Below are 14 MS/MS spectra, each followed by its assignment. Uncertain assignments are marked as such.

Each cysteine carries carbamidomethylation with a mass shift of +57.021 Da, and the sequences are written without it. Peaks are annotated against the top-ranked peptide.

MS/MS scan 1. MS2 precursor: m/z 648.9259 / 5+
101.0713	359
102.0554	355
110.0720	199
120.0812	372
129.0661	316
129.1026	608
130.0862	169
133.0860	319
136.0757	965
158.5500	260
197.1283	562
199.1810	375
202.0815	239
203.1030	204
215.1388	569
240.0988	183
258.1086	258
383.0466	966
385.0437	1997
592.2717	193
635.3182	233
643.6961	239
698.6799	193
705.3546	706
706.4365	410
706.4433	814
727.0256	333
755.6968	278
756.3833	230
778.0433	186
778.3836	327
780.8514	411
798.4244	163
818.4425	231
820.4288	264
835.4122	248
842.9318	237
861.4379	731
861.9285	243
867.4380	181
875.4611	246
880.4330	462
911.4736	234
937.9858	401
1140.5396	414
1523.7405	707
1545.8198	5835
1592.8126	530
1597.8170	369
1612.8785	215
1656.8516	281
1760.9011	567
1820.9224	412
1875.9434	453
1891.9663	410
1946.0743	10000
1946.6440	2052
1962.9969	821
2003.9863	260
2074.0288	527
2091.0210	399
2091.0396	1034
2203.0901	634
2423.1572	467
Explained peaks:
635.3182  y5
1545.8198  y13
1760.9011  y15 +SQ
937.9858  y16^2 +N
2003.9863  y17 +E
2091.0210  y18 +S
755.6968  y20^3 +SS
2423.1572  y22 +GT
202.0815  b2 +NS
592.2717  b5 +DKF
705.3546  b6 +L
818.4425  b7 +L
875.4611  b8 +G
129.1026  y1-18
130.0862  y1-17
1656.8516  y14-17
101.0713  Imm-Q
102.0554  Imm-E
110.0720  Imm-H
120.0812  Imm-F
Sequence: NSDKFLLGTSSSENSQPAHLHELLCSLQK (confidence 0.90)

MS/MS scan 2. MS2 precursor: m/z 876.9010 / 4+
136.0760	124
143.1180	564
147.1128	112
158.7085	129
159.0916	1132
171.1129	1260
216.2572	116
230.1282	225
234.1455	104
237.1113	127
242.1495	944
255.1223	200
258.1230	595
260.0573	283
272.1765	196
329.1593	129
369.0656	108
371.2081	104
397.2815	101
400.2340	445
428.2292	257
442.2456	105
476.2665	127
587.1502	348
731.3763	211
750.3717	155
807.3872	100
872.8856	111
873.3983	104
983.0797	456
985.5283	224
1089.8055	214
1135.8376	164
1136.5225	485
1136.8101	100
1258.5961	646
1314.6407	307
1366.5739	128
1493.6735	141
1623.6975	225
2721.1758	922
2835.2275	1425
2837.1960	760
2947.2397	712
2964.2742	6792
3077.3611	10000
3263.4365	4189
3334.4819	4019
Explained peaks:
147.1128  y1 +K
234.1455  y2 +S
476.2665  y4 +EL
1314.6407  y11
2721.1758  y23
2964.2742  y25 +QD
3077.3611  y26 +L
3263.4365  y27 +W
3334.4819  y28 +A
1135.8376  y29^3 +A
171.1129  b2 +VA
242.1495  b3 +A
428.2292  b4 +W
230.1282  y4-17^2
2947.2397  y25-17
1623.6975  y27-17^2
143.1180  a2
400.2340  a4
258.1230  int AW
329.1593  int AAW
371.2081  int AWL
442.2456  int AAWL
159.0916  Imm-W
Sequence: VAAWLQDSEEMDRCAEDLAHCQSNLVELSK (confidence 0.90)

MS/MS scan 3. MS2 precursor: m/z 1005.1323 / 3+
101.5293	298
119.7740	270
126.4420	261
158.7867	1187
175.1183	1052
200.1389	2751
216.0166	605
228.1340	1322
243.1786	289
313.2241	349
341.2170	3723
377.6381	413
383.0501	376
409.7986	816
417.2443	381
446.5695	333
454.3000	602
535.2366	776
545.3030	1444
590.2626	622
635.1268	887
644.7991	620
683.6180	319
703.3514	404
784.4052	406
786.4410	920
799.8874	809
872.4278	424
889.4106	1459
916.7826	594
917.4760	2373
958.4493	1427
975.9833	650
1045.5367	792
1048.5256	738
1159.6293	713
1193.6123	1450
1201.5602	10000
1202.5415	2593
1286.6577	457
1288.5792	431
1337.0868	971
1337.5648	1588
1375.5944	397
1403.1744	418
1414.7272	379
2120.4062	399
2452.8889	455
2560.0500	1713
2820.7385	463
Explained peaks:
175.1183  y1 +R
590.2626  y5
703.3514  y6 +L
889.4106  y8 +GE
1201.5602  y12
1288.5792  y13 +S
644.7991  y13^2
2560.0500  y24
1337.0868  y25^2 +I
228.1340  b2 +NL
341.2170  b3 +L
454.3000  b4 +I
200.1389  a2
313.2241  a3
535.2366  int IYEE
Sequence: NLLIYEEHSPPEESSSPGSAGELGGWDR (confidence 0.90)

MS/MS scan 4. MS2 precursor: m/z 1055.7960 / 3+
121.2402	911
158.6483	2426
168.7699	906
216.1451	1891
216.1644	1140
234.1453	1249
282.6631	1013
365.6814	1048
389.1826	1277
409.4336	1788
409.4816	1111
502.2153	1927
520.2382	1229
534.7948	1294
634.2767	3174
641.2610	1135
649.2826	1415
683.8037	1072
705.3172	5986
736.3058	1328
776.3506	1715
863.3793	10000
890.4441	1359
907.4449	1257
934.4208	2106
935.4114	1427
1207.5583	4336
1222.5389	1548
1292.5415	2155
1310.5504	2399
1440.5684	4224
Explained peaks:
234.1453  y2 +SK
520.2382  y5 +GND
634.2767  y6 +N
705.3172  y7 +A
776.3506  y8 +A
863.3793  y9 +S
934.4208  y10 +A
1222.5389  y13 +SNS
502.2153  b5
649.2826  b6 +F
736.3058  b7 +S
1292.5415  y14-17
Sequence: GSDELFSTCVTNGPFIMSSNSASAANGNDSK (confidence 0.90)

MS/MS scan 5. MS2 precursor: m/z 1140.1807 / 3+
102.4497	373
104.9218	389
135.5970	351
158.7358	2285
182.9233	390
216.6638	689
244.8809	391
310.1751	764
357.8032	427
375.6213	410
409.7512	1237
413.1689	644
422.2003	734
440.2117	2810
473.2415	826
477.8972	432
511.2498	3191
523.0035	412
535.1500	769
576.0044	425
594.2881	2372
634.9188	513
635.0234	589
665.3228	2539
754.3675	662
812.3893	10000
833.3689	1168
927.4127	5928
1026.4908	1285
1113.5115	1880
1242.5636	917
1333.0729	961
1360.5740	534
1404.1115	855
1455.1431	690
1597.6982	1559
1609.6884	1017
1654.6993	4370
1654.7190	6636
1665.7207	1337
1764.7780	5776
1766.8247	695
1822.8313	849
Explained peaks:
310.1751  y2 +YK
473.2415  y3 +Y
812.3893  y6 +PNQ
927.4127  y7 +D
1026.4908  y8 +V
1113.5115  y9 +S
1242.5636  y10 +E
1597.6982  y13 +PEE
1654.7190  y14 +G
1333.0729  y24^2
1404.1115  y26^2 +AA
440.2117  b4
511.2498  b5 +A
754.3675  b8 +TAA
1665.7207  b17
833.3689  b17^2
1764.7780  b18 +V
422.2003  b4-18
594.2881  b6-18
665.3228  b7-18
Sequence: [Gln->pyro-Glu]-QLSQATAAATNHTTDNGVGPEEESVDPNQYYK (confidence 0.90)

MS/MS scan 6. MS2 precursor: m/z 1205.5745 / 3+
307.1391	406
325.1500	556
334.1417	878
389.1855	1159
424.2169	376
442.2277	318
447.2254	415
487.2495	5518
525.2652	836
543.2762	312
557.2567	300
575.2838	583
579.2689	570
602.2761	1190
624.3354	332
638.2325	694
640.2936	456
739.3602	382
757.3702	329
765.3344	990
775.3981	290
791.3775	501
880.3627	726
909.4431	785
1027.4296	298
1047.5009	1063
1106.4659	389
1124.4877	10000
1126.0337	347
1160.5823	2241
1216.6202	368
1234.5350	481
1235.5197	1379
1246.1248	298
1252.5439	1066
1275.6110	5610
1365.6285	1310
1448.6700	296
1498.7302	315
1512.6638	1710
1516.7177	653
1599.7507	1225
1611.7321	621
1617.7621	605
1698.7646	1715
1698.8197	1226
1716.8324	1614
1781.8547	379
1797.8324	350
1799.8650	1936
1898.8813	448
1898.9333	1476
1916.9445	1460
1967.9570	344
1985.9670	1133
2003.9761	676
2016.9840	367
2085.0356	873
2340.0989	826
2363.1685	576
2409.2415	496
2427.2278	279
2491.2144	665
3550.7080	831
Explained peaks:
487.2495  y4
602.2761  y5 +D
765.3344  y6 +Y
880.3627  y7 +D
1027.4296  y8 +F
1124.4877  y9 +P
1252.5439  y10 +Q
1365.6285  y11 +L
1512.6638  y12 +M[Oxidation]
1611.7321  y13 +V
1698.7646  y14 +S
1797.8324  y15 +V
1898.8813  y16 +T
2340.0989  y21
579.2689  b4
1047.5009  b9
1160.5823  b10 +I
1275.6110  b11 +D
1516.7177  b14 +PGS
1617.7621  b15 +T
1716.8324  b16 +V
909.4431  b17^2 +T
1916.9445  b18 +V
2003.9761  b19 +S
2363.1685  b22 +VM[Oxidation]L
2491.2144  b23 +Q
1246.1248  b23^2
1106.4659  y9-18
1234.5350  y10-18
1235.5197  y10-17
1448.6700  y12-64
1599.7507  b15-18
1698.8197  b16-18
1799.8650  b17-18
1898.9333  b18-18
1985.9670  b19-18
2085.0356  b20-18
2427.2278  b23-64
334.1417  int SVM[Oxidation]
389.1855  int M[Oxidation]LQ
442.2277  int PGSTV
447.2254  int SVM[Oxidation]L
543.2762  int PGSTVT
Sequence: YCVRPNSGIIDPGSTVTVSVM[Oxidation]LQPFDYDPNEK (confidence 0.99)

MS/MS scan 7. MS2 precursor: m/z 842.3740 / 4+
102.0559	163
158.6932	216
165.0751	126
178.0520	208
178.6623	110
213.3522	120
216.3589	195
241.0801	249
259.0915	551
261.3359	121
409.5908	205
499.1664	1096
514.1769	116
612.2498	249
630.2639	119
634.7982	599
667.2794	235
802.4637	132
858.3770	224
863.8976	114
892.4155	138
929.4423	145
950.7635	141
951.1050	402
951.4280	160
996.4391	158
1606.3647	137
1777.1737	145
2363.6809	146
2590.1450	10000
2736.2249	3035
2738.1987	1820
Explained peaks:
996.4391  y18^2
2590.1450  y23
950.7635  y25^3 +LF
259.0915  b2 +EE
630.2639  b5 +EEL
241.0801  b2-18
499.1664  b4-18
612.2498  b5-18
102.0559  a1
951.1050  y25^3 isotope
Sequence: EEEELFPESERPEMLSEQEHM[Oxidation]SISGSSAR (confidence 0.35); or EEEELFPESERPEM[Oxidation]LSEQEHMSISGSSAR (confidence 0.25)
Too few site-determining ions to place the modification firmly.

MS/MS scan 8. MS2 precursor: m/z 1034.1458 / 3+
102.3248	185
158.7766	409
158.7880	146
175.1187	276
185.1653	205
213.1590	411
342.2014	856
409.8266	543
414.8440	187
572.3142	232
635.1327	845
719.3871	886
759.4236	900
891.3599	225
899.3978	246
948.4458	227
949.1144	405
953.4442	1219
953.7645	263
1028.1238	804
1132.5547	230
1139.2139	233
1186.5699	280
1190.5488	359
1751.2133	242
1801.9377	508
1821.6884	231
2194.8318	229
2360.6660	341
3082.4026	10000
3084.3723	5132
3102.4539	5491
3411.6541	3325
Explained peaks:
175.1187  y1 +R
572.3142  y5
719.3871  y6 +F
948.4458  y8 +ND
1186.5699  y19^2
899.3978  b15^2
1028.1238  precursor-18^3
Sequence: QDGGQNESFKRYEEELEINDFPQTAR (confidence 0.60)

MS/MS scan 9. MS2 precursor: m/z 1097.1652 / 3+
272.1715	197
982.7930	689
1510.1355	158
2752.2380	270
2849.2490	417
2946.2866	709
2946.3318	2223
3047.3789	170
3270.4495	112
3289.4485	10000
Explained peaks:
272.1715  y2 +PR
2752.2380  y25
2849.2490  y26 +P
2946.3318  y27 +P
3047.3789  y28 +T
3289.4485  precursor
Sequence: [Acetyl]-AETPPPPTAGAESCSEEPARGGEWRPEEPR (confidence 0.60)

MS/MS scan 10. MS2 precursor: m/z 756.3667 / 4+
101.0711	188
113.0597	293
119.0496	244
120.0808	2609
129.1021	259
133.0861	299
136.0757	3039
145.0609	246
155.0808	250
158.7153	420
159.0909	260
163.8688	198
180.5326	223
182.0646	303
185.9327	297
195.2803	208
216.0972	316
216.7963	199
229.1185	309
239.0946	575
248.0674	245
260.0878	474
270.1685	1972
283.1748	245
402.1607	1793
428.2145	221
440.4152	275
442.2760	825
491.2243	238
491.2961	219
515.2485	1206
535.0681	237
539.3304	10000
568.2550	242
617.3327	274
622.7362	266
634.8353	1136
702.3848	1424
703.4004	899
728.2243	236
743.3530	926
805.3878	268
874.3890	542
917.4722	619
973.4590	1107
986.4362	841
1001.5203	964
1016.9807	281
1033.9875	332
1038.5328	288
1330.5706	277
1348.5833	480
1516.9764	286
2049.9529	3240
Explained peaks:
442.2760  y4
539.3304  y5 +P
270.1685  y5^2
702.3848  y6 +Y
917.4722  y8 +SQ
2049.9529  y18
145.0609  b2 +SG
260.0878  b3 +D
402.1607  b5 +AA
515.2485  b6 +I
743.3530  b8 +VE
874.3890  b9 +M
973.4590  b10 +V
1016.9807  y18-17^2
155.0808  int PG
216.0972  int SQ
229.1185  int VE
283.1748  int PGK
101.0711  Imm-Q
120.0808  Imm-F
136.0757  Imm-Y
Sequence: SGDAAIVEMVPGKPMCVESFSQYPPLGR (confidence 0.90)

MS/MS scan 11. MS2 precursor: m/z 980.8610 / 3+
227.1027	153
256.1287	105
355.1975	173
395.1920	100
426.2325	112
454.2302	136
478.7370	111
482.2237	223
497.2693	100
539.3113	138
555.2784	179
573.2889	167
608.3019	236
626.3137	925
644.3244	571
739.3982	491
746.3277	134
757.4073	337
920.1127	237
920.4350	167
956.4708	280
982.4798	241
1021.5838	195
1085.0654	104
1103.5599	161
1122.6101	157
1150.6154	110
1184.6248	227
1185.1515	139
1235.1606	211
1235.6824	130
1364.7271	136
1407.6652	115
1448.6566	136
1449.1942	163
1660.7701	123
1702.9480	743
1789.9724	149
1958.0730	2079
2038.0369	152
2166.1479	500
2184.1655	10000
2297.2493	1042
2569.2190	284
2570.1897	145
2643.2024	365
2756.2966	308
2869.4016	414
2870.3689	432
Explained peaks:
1021.5838  y9
1122.6101  y10 +T
1702.9480  y15
1789.9724  y16 +S
1958.0730  y18 +PA
2184.1655  y20 +PE
2297.2493  y21 +I
1235.1606  y23^2 +TA
573.2889  b6
644.3244  b7 +A
757.4073  b8 +I
2166.1479  y20-18
454.2302  b5-18
555.2784  b6-18
626.3137  b7-18
739.3982  b8-18
227.1027  int PE
256.1287  int PAS
395.1920  int PEPA
426.2325  int SPQL
482.2237  int PEPAS
Sequence: AAESLTAIPEPASPQLLETPIHASQIQK (confidence 0.90)

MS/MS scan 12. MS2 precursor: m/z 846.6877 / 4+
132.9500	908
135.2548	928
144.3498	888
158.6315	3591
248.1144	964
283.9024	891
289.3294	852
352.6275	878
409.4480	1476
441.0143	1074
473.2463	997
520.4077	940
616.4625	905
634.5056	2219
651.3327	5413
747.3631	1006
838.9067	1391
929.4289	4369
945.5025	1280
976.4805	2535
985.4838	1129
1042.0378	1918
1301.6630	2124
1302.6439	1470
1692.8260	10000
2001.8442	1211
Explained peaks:
945.5025  y9
473.2463  y9^2
1301.6630  y13
651.3327  y13^2
985.4838  b20^2
1042.0378  b21^2 +L
976.4805  b20-18^2
Sequence: ISDGKKQEGPATQVDSAVGTLPATSPQSTSVQAK (confidence 0.60)

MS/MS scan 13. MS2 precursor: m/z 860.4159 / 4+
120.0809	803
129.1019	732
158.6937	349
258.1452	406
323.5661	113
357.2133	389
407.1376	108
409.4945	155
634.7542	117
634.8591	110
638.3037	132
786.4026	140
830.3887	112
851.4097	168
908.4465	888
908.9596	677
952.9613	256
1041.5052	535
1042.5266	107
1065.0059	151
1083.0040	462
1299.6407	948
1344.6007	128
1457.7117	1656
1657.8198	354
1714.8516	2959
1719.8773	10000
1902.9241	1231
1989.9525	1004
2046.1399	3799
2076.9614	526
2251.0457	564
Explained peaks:
1299.6407  y12
1457.7117  y14 +SA
1657.8198  y16 +SI
1714.8516  y17 +G
908.4465  y18^2 +T
1902.9241  y19 +S
1989.9525  y20 +S
2076.9614  y21 +S
2251.0457  y23 +SS
258.1452  b3 +SGL
357.2133  b4 +V
1041.5052  b11
638.3037  b13^2 +FS
120.0809  Imm-F
Sequence: SGLVKPGSEADFSSSSSTGSISAPEVHMSTAGSKR (confidence 0.90)

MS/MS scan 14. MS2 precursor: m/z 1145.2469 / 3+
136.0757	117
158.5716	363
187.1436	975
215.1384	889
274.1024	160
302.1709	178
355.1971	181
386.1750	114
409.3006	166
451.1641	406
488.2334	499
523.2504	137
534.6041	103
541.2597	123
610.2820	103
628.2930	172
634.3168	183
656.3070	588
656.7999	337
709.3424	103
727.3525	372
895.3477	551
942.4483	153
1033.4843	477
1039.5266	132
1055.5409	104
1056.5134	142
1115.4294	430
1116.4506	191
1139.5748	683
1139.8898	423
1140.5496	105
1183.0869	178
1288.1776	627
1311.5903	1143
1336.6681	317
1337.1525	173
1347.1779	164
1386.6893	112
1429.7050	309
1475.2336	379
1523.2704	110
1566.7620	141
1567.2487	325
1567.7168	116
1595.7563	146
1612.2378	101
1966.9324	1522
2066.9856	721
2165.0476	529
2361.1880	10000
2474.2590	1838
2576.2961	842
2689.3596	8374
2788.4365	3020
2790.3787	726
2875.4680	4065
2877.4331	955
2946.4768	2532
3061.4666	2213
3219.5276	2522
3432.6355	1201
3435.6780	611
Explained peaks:
1311.5903  y12
656.3070  y12^2
1966.9324  y18
1033.4843  y19^2 +V
2165.0476  y20 +V
2361.1880  y22 +PV
2474.2590  y23 +L
1288.1776  y24^2 +T
2689.3596  y25 +N
2788.4365  y26 +V
2875.4680  y27 +S
2946.4768  y28 +A
3061.4666  y29 +D
1566.7620  y30^2 +A
215.1384  b2 +TL
302.1709  b3 +S
488.2334  b5 +AD
1336.6681  y25-17^2
1429.7050  y27-17^2
355.1971  b4-18
541.2597  b6-18
628.2930  b7-18
727.3525  b8-18
942.4483  b10-18
1055.5409  b11-18
1056.5134  b11-17
1475.2336  b30-18^2
187.1436  a2
1139.5748  precursor-17^3
274.1024  int SAD
136.0757  Imm-Y
Sequence: TLSADASVNTLPVVVSREPSVPASCAVSATYER (confidence 0.90)

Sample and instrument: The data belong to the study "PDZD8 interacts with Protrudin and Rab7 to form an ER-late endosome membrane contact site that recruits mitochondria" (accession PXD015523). Sample source (organism): Homo sapiens. The digestion used trypsin. Spectra were acquired on Q Exactive Plus. Processing: isotope clusters collapsed and converted to charge 1; other peaks left as measured.